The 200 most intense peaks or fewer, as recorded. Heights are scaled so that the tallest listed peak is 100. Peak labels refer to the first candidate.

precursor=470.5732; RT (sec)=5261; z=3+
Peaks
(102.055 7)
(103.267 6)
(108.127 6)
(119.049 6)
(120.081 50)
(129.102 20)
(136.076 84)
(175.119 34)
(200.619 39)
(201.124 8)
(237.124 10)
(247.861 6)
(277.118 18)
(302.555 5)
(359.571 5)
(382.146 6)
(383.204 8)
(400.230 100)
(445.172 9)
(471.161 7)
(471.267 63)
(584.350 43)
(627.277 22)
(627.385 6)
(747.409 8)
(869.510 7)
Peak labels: 175.119 = y1 +R; 400.230 = y3 +PQ; 200.619 = y3²⁺; 584.350 = y5 +LA; 747.409 = y6 +Y; 383.204 = y3-NH3; 445.172 = b4-H2O; 102.055 = a1; 201.124 = int. VT; 277.118 = int. FE; 120.081 = immonium F; 136.076 = immonium Y
Assignment: EGFEVTYLAPQR
Conf.: 90%
Could also be: n/a
Modifications: none
Molecular formula: C64H96N16O20
Precursor error: -0.6 ppm
Bonds covered: 4 of 11
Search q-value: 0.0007
Organism: Escherichia coli
Precursor neutral mass: 1408.698 Da
Order not shown by the fragments: E1-T6, L8-A9, P10-Q11

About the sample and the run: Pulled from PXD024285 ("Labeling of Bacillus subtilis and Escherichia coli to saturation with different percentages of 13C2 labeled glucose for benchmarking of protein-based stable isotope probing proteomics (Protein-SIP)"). The study covers Escherichia coli and Bacillus subtilis subsp. subtilis 6051-HGW. Benchmark for protein-based stable isotope probing: Escherichia coli and Bacillus subtilis pure cultures were grown to saturation labeling with glucose in which 0 to 10% was replaced by single-carbon labeled 13C2 glucose (eight levels, triplicate cultures). Proteomes were measured to test algorithms estimating 13C content of peptides. Sample conditions: strain: K12; material: cells; medium: M9 minimal medium with glucose; treatment: glucose-2-13C labeling; dose: 0% 13C2 glucose (natural abundance). Proteolysis was carried out with trypsin. The peptide ions were fragmented by HCD; the mass spectrometer was Q Exactive Plus.